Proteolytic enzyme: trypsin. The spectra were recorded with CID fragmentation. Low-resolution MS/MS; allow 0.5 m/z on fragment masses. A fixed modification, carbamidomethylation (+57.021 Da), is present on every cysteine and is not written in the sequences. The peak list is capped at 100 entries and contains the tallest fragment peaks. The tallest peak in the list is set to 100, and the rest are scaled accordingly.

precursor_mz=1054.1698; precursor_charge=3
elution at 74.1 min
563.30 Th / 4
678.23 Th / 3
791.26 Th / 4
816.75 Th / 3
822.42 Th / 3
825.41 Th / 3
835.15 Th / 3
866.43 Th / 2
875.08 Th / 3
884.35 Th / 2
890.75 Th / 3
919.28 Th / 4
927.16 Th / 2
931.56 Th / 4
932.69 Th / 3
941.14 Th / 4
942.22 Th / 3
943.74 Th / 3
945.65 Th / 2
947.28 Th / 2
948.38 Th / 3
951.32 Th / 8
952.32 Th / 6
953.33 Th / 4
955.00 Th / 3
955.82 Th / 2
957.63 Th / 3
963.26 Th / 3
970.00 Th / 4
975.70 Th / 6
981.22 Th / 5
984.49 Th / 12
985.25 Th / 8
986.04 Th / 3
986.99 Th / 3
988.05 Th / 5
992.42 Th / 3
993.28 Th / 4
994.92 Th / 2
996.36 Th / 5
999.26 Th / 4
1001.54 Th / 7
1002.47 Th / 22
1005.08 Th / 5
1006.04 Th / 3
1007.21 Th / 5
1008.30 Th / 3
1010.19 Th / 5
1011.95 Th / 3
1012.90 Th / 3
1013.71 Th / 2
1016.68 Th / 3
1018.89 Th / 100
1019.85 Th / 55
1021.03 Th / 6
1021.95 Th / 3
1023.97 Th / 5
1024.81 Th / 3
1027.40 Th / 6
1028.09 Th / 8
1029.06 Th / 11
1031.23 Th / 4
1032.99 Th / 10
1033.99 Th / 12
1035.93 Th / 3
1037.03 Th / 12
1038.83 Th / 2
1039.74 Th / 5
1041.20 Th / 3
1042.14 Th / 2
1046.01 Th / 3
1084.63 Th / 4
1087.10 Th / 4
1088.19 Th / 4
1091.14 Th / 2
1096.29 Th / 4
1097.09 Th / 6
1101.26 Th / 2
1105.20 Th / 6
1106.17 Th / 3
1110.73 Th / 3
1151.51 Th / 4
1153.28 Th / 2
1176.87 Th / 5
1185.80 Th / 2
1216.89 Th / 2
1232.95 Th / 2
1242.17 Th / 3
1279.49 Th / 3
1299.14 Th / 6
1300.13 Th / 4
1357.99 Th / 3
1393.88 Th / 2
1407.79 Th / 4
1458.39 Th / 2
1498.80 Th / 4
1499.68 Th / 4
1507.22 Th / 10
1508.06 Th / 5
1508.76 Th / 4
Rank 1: GQFHEYQESTIGAAFLTQTVCLDDTTVK at M+1
ID confidence: very low, 25%
Observed mass: 3159.488 Da (M+1 peak)
Identified fragments: {"y5": 563.30, "y6": 678.23, "y8": 951.32, "y8 M+1": 952.32, "b8-NH3": 1002.47, "y19-H2O^2 or y19-NH3^2": 1018.89, "y27-H2O^3": 1029.06, "y10": 1151.51, "b27^2": 1507.22}